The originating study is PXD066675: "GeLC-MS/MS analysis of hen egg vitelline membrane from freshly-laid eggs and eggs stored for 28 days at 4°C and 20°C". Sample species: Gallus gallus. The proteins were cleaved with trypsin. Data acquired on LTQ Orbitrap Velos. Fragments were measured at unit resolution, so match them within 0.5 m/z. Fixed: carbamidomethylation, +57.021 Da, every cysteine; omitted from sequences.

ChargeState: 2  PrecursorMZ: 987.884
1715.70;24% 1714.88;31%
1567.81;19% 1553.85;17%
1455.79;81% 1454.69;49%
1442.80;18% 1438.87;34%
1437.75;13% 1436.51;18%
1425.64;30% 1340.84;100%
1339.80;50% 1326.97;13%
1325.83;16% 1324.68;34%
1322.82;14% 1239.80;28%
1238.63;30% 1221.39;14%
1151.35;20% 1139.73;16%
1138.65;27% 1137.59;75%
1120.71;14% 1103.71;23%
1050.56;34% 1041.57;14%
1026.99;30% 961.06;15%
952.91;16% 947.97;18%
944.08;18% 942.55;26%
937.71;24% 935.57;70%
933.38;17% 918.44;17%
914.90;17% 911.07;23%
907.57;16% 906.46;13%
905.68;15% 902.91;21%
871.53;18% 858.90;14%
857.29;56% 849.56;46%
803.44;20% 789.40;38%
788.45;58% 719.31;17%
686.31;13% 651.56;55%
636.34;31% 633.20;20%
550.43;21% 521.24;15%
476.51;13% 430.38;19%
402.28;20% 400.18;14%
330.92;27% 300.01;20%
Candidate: TCCVDTTSDFHTCQDK, probability 0.99
Mods: only the fixed ones; Elemental formula: C77H119N23O32S3; Theoretical neutral mass: 1973.7554 Da; Share of listed intensity explained: 46%; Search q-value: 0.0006; Neutral mass: 1973.753 Da
Peak identities: 521.24 b4; 550.43 y4; 636.34 b5; 651.56 y5; 719.31 b6-H2O; 788.45 y6; 789.40 y6 isotope; 857.29 y14(2+) or b14(2+); 914.90 b15(2+); 918.44 y7-NH3; 935.57 y7; 937.71 y15(2+); 1050.56 y8; 1137.59 y9; 1138.65 y9 isotope; 1238.63 y10; 1239.80 y10 isotope; 1324.68 b11; 1325.83 b11 isotope; 1339.80 y11; 1425.64 b12; 1454.69 y12; 1553.85 y13